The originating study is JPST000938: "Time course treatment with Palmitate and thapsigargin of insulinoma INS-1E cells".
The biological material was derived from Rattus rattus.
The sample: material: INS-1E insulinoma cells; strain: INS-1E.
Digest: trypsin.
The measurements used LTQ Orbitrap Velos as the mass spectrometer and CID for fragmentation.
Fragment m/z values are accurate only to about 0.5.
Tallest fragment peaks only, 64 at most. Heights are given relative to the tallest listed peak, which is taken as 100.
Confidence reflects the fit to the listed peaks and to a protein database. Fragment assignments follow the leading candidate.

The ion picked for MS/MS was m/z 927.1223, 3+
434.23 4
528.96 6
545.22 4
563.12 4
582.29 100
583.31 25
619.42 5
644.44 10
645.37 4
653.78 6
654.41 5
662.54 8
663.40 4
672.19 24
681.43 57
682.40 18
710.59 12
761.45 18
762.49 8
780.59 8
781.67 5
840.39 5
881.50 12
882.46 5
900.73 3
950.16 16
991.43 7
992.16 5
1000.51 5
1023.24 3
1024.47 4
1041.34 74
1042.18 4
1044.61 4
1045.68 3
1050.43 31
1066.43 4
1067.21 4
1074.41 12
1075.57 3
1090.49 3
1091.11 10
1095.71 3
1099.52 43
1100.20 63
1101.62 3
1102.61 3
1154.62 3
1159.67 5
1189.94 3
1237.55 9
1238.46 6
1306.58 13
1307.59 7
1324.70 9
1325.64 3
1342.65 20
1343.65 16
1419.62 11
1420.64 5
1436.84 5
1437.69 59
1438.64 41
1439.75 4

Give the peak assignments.
b(1) 434.23 | y(4) 582.29 | y(4) 13C 583.31 | y(12)++ 672.19 | y(5) 681.43 | y(5) 13C 682.40 | y(6) 780.59 | y(6) 13C 781.67 | b(5) 840.39 | y(7) 881.50 | y(7) 13C 882.46 | b(15)++ 950.16 | b(16)-H2O++ 991.43 | b(16)++ 1000.51 | b(17)-H2O++ 1041.34 | y(8) 1044.61 | y(8) 13C 1045.68 | b(17)++ 1050.43 | b(7) 1074.41 | b(7) 13C 1075.57 | b(18)-H2O++ 1090.49 | b(18)++ 1099.52 | y(9) 1101.62 | y(9) 13C 1102.61 | b(8) 1237.55 | b(8) 13C 1238.46 | b(9)-H2O 1306.58 | b(9)-H2O 13C 1307.59 | b(9) or y(12)-H2O 1324.70 | y(12) 1342.65 | y(12) 13C 1343.65 | b(10)-H2O 1419.62 | b(10)-H2O 13C 1420.64 | b(10) 1437.69 | b(10) 13C 1438.64

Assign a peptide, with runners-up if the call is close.
1. [iTRAQ8plex]-EDGSFSFYSLPSGGYTVVPFYR (confidence 99%)

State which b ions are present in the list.
b1, b5, b7, b8, b10, b15, b16, b17 and b18.

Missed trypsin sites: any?
There are none.

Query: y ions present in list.
y4, y5, y6, y7, y8, y9 and y12.